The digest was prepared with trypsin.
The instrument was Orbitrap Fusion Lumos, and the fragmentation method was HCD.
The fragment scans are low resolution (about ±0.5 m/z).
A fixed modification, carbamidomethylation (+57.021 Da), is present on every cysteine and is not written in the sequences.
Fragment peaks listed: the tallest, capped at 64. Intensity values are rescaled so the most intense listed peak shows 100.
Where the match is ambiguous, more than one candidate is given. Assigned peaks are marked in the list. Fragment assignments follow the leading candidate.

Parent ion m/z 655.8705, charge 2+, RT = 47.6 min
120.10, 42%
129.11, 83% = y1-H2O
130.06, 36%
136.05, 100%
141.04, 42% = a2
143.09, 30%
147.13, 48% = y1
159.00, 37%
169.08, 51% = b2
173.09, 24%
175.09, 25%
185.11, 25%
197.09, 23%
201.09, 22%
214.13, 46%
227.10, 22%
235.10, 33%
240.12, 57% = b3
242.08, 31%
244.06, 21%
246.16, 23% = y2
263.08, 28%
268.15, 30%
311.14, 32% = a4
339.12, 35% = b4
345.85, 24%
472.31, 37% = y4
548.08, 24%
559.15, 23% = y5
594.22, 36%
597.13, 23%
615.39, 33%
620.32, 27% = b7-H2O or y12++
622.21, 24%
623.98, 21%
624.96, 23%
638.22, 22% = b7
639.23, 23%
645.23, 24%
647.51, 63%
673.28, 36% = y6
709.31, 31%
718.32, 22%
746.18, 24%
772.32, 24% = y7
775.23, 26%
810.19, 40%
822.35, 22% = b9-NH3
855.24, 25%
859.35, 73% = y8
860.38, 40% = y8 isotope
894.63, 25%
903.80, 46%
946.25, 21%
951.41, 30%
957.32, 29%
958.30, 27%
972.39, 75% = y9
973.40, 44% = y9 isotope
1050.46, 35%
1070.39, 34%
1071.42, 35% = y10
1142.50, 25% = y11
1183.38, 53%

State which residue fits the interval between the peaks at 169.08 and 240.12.
The gap is 71.04, which matches alanine (A), residue mass 71.04.

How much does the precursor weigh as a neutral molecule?
Evaluating 2 × (m/z − 1.00728) gives 1309.726 Da.

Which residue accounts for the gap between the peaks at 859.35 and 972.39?
Gap: 113.04 | Match: leucine or isoleucine (L/I) | Residue mass: 113.08

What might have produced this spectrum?
* APAVLSVNSPEVK, 0.99

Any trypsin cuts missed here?
None were missed.

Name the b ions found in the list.
b2, b3, b4 and b7.

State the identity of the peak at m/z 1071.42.
The ion y10 gives the peak at m/z 1071.42; it corresponds to the last 10 residues (VLSVNSPEVK), charge 1+.

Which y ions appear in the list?
y1, y2, y4, y5, y6, y7, y8, y9, y10 and y11.